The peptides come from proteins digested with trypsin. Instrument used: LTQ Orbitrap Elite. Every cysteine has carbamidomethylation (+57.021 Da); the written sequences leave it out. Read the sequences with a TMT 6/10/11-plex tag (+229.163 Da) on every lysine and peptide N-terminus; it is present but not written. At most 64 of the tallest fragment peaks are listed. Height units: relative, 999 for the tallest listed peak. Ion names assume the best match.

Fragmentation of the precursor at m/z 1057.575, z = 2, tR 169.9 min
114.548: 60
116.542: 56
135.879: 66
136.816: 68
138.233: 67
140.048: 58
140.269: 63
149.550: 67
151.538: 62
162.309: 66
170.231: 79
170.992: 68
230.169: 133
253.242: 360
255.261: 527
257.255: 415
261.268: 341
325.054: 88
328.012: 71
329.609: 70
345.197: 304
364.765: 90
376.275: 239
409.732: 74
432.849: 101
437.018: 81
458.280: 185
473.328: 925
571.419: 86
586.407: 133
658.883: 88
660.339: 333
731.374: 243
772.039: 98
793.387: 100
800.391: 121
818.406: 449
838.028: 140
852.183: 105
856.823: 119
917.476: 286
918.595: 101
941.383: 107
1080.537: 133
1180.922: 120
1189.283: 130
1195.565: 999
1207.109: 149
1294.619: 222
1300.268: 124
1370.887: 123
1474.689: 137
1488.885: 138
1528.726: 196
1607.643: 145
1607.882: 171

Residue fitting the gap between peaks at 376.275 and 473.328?
It works out to 97.053, which fits proline (P) (residue mass 97.053).

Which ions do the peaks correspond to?
y1 +K (376.28) | y2 +P (473.33) | y3 +L (586.41) | b1 +D (345.20) | b2 +I (458.28) | b4 +SD (660.34) | b5 +A (731.37) | b6 +S (818.41) | b7 +V (917.48) | b8 +Y (1080.54) | b9 +D (1195.57) | b10 +V (1294.62) | b12 +YA (1528.73) | b6-H2O (800.39) | whole tag (230.17)

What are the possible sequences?
DISDASVYDVYALPK
Match confidence: 0.99

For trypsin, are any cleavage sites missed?
Missed cleavages: none.

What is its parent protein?
40S ribosomal protein S26 (MGAL_10B021156, A0A8B6EK07), residues 52 to 66.

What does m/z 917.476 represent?
The ion at m/z 917.476 is b7, corresponding to the first 7 residues (DISDASV), charge 1+.